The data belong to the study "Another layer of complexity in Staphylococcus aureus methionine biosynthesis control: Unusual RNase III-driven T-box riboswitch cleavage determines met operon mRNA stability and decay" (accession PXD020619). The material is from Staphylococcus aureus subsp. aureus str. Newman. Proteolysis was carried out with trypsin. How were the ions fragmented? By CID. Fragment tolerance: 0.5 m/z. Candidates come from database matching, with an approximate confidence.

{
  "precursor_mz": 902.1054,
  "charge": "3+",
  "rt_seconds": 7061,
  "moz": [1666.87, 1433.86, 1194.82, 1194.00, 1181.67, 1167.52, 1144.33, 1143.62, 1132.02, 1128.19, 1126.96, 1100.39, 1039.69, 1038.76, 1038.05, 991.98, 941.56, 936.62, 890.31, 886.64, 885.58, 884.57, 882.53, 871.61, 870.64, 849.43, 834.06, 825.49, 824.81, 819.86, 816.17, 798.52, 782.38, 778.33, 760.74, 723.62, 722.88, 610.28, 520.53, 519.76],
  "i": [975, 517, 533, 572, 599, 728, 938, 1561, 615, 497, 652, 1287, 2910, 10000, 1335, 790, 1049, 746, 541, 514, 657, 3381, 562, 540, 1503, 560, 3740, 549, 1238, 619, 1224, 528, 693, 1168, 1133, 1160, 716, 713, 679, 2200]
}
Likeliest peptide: EGMTSDTYTK[+8.0142]VDDSQPAFINDILK[+8.0142] - highly likely, 90%
Mods: a heavy SILAC label on K10 and a heavy SILAC label on K24 | Chemical formula: C104[13C]12H182N24[15N]4O43S | Precursor mass error: +0.9 ppm | Explained intensity: 54% | Protein match: Uncharacterized protein (NWMN_1341, A0A0H3KCR3) | Taxon: Staphylococcus aureus | Neutral mass: 2703.294 Da
Assignments: 723.62 y6+ | 870.64 y7+ | 941.56 y8+ | 1038.76 y9+ | 519.76 y9++ | 1100.39 y19++ | 1143.62 y20++ | 1666.87 b15+ | 834.06 b15++ | 882.53 b16++ | 871.61 y7+ iso1 | 1039.69 y9+ iso1